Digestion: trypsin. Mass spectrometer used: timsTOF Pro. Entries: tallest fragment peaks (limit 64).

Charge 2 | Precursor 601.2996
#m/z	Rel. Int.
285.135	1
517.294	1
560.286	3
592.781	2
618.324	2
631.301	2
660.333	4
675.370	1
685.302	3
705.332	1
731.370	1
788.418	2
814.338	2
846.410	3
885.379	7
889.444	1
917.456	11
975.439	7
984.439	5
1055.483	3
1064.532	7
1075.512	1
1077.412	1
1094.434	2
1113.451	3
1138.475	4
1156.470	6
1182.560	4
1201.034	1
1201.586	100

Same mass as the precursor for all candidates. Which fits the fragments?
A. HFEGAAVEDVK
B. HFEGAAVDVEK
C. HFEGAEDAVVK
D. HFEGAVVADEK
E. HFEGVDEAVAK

The answer is HFEGVDEAVAK, option E. The matched b and y ions number 5 for A, 5 for B, 5 for C, 5 for D and 10 for E.

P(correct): 99%
Labelled peaks: y5 = 517.294; y8 = 788.418; y9 = 917.456; y10 = 1064.532; b2 = 285.135; b6 = 685.302; b7 = 814.338; b8 = 885.379; b9 = 984.439; b10 = 1055.483; precursor-NH3²⁺ = 592.781; precursor = 1201.586